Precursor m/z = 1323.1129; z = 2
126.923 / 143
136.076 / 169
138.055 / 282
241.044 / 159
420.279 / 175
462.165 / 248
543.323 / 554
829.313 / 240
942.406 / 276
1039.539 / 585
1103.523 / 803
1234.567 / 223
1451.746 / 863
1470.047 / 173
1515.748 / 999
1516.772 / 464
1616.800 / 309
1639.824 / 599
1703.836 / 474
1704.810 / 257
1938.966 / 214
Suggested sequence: NDYSYWLSTPALMPMNM[+15.9949]APITGR (confidence 50%); alternatively NDYSYWLSTPALMPM[+15.9949]NMAPITGR (confidence 40%)
Protein: Collagen alpha-3(IV) chain (COL4A3, Q01955); Protein positions: 1517-1539; Protein's organism: Homo sapiens; Neutral mass: 2644.211 Da
Fragment matches under the best match:
- 1515.748: y14
- 1451.746: y14-CH4SO
- 1103.523: y10
- 1639.824: y16-CH4SO
- 1039.539: y10-CH4SO
- 543.323: y5
- 1703.836: y16
- 1616.800: y15
- 942.406: b7
- 462.165: b4-H2O
- 829.313: b6
- 1234.567: y11
- 136.076: imm. Y

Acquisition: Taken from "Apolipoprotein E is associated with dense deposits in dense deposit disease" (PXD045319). Source organism: Homo sapiens. Experimental condition: material: laser-microdissected glomeruli (FFPE kidney biopsy). The protease used was trypsin.